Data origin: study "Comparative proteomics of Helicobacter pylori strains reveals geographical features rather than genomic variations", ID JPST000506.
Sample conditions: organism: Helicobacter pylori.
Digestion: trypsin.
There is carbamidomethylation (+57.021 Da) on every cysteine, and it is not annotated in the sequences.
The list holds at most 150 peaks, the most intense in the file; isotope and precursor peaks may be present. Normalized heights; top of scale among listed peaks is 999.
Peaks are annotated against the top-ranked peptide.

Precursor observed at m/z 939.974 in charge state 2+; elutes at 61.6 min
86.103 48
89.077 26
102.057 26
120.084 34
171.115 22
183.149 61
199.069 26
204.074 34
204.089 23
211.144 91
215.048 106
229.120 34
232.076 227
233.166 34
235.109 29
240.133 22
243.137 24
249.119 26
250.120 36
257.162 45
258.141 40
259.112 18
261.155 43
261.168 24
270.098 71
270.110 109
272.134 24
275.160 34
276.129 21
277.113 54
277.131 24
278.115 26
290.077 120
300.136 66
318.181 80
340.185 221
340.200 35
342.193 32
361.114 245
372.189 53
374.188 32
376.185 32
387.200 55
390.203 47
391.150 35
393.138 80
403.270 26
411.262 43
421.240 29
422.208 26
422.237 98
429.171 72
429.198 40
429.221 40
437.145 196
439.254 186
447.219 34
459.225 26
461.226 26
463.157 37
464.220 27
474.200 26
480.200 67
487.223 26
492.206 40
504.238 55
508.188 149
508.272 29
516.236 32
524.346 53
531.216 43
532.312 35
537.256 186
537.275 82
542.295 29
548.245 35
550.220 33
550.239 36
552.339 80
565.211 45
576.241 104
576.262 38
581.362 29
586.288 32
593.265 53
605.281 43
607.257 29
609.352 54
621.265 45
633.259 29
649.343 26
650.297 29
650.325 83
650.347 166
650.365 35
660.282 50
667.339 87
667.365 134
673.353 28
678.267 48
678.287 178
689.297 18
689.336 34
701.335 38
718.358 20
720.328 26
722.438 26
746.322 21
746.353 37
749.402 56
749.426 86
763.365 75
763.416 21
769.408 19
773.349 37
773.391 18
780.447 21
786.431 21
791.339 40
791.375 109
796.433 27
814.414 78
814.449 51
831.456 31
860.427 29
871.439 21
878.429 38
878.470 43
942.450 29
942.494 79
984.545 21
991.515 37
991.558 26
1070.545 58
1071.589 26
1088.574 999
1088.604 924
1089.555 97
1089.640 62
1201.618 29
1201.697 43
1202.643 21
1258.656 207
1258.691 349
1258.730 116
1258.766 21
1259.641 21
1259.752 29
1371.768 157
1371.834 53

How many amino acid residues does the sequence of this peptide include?
Peptide length = 16 residues.

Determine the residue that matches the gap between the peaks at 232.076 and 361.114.
With a residue mass of 129.043, glutamate (E) matches the gap of 129.038.

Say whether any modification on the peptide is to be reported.
No, nothing to report.

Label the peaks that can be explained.
b2 232.076; y2-H2O 257.162; y2-NH3 258.141; int(FLG) 318.181; int(PLE) 340.185; b3 361.114; int(EFL-H2O) 372.189; int(LDF) 376.185; int(EFL) 390.203; y3 422.237; int(CEF) 437.145; int(PLEV) 439.254; b4 508.188; y4 537.275; int(PLEVL) 552.339; b5 621.265; a6 650.297; y5 650.347; b6-H2O 660.282; int(PLEVLD) 667.365; b6 678.287; y6 749.426; b7-H2O 773.349; b7 791.375; y7 878.470; y8 991.558; y9-NH3 1071.589; y9 1088.604; y10 1201.697; y11 1258.691; y12 1371.768

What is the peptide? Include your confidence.
ACEFLGIPLEVLDFQK 0.99